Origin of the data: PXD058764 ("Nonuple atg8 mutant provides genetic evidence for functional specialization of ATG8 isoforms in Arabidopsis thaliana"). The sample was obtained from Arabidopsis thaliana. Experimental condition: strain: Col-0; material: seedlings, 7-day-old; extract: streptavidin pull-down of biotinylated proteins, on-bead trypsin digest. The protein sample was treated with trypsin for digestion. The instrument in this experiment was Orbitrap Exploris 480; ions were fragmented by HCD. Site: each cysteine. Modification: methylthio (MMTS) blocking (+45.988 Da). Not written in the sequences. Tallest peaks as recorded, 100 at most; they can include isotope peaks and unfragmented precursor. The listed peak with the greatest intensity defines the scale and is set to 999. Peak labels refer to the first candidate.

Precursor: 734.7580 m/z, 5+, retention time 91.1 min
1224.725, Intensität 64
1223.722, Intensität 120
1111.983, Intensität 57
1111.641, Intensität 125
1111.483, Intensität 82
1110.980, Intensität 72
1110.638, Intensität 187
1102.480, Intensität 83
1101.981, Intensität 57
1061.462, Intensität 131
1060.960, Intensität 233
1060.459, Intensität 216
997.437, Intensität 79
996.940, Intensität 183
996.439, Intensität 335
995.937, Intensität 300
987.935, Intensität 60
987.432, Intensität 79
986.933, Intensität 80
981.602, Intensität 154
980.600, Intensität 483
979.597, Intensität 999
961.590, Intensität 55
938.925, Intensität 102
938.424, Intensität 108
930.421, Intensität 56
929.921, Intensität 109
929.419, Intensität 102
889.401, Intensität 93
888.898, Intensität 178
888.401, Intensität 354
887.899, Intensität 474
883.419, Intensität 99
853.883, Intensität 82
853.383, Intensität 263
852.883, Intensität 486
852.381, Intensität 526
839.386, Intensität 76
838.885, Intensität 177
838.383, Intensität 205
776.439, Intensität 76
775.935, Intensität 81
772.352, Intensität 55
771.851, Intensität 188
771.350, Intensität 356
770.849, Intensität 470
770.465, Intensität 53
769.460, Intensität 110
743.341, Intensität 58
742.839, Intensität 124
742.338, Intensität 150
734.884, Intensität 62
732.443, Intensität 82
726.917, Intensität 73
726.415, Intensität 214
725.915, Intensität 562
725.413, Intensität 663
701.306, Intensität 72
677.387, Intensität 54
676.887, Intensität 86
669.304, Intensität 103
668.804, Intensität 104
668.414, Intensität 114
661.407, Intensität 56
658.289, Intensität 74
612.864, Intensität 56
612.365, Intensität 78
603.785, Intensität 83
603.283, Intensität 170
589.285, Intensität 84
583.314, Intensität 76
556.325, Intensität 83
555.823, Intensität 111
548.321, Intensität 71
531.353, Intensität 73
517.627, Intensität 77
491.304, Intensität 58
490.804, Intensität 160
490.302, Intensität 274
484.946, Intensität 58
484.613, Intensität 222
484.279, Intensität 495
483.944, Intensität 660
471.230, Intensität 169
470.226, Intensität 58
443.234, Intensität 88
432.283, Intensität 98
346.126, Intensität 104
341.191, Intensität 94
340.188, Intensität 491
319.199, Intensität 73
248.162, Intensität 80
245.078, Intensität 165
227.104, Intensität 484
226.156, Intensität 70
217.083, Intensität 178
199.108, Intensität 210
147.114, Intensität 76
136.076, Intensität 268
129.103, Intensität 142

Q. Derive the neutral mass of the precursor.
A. (m/z − 1.00728) × 5 = 3668.754 Da.

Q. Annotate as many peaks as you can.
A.
- 979.597: y9
- 725.413: y13++
- 483.944: y13+++
- 725.915: y13++ 13C
- 852.381: b16++
- 484.279: y13+++ 13C
- 340.188: internal PEL
- 852.883: b16++ 13C
- 227.104: b4-NH3++
- 980.600: y9 13C
- 887.899: b17++
- 770.849: b15++
- 771.350: b15++ 13C
- 888.401: b17++ 13C
- 996.439: b19++ 13C
- 995.937: b19++
- 490.302: y9++
- 136.076: imm(Y)
- 853.383: b16++ 13C2
- 1060.960: b20++ 13C
- 484.613: y13+++ 13C2
- 1060.459: b20++
- 726.415: y13++ 13C2
- 199.108: internal TP
- 771.851: b15++ 13C2
- 1110.638: y10
- 996.940: b19++ 13C2
- 217.083: internal TD
- 888.898: b17++ 13C2
- 603.283: b12++
- 471.230: internal PELM
- 245.078: internal ED
- 490.804: y9++ 13C
- 981.602: y9 13C2
- 742.338: b14++
- 129.103: y1-H2O
- 1061.462: b20++ 13C2
- 1111.641: y10 13C
- 742.839: b14++ 13C
- 1223.722: y11
- 668.414: y6
- 555.823: y10++
- 769.460: y7
- 929.921: b18-H2O++ 13C
- 938.424: b18++
- 346.126: internal TDE
- 668.804: b13++
- 669.304: b13++ 13C
- 938.925: b18++ 13C
- 929.419: b18-H2O++
- 883.419: b9
- 432.283: y4
- 341.191: internal PEL 13C
- 889.401: b17++ 13C3
- 443.234: internal MPLT
- 676.887: y12++
- 556.325: y10++ 13C
- 603.785: b12++ 13C
- 1102.480: b21-H2O++ 13C
- 853.883: b16++ 13C3
- 775.935: y14++
- 248.162: y2
- 986.933: b19-H2O++
- 997.437: b19++ 13C3
- 987.432: b19-H2O++ 13C
- 612.365: y11++
- 517.627: y14+++
- 583.314: b5
- 147.114: y1
- 776.439: y14++ 13C
- 531.353: y5
- 319.199: y3
- 726.917: y13++ 13C3
- 548.321: internal PLTHV
- 226.156: b2
- 1224.725: y11 13C
- 987.935: b19-H2O++ 13C2
- 491.304: y9++ 13C2
- 484.946: y13+++ 13C3
- 470.226: b4
- 743.341: b14++ 13C2
- 1101.981: b21-H2O++
- 661.407: internal PLTHVL
- 930.421: b18-H2O++ 13C2
- 612.864: y11++ 13C
- 772.352: b15++ 13C3
- 961.590: y9-H2O
- 677.387: y12++ 13C
- 770.465: y7 13C

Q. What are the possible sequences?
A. KPEDIGAGDQGHMFGYATDETPELMPLTHVLATK, 95%; else KPEEVGAGDQGHMFGYATDETPELMPLTHVLATK, 5%
The fragments do not clearly separate these candidates.

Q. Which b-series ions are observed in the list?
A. b2, b4, b5, b9, b12, b13, b14, b15, b16, b17, b18, b19 and b20.

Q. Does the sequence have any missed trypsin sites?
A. Zero missed sites.